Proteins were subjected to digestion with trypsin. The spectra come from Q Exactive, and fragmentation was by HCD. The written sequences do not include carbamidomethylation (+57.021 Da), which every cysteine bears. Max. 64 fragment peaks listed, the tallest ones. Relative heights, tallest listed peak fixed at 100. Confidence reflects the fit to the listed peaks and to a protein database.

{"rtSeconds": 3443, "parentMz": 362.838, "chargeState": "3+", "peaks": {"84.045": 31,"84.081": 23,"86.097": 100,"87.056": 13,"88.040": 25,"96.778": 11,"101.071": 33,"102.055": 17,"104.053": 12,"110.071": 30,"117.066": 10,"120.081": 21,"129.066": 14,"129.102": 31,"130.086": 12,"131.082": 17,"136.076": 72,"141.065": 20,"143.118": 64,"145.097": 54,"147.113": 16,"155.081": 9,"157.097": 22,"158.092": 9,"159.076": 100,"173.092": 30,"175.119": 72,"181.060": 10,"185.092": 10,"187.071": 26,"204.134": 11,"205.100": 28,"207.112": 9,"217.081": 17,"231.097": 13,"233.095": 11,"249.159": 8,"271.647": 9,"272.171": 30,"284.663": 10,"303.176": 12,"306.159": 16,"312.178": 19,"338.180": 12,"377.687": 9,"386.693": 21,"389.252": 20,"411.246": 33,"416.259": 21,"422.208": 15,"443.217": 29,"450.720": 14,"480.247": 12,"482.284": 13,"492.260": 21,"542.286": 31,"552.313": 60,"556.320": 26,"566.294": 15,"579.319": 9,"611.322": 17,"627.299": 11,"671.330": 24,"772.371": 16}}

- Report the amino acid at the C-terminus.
  The residue is arginine (R).

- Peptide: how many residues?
  10 residues.

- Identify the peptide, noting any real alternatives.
  DAGATEVHMR
Confidence in the match: 99%

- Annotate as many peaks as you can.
  159.076: a2 | 175.119: y1 | 542.286: y4 | 84.045: imm(E-H2O) | 110.071: imm(H) | 443.217: y3 | 187.071: b2 | 88.040: a1 | 671.330: y5 | 386.693: y6(2+) | 102.055: imm(E) | 306.159: y2 | 772.371: y6 | 422.208: y7(2+) | 450.720: y8(2+) | 104.053: imm(M) | 158.092: y1-NH3 | 377.687: y6-H2O(2+) | 271.647: y4(2+)

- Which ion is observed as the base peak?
  It is a2 at m/z 159.076: the first 2 residues (DA), charge 1+, minus CO.

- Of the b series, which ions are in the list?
  b2.

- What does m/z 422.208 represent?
  That peak, m/z 422.208, is y7(2+): the last 7 residues (ATEVHMR), charge 2+.

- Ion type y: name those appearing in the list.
  y1, y2, y3, y4, y5, y6, y7 and y8.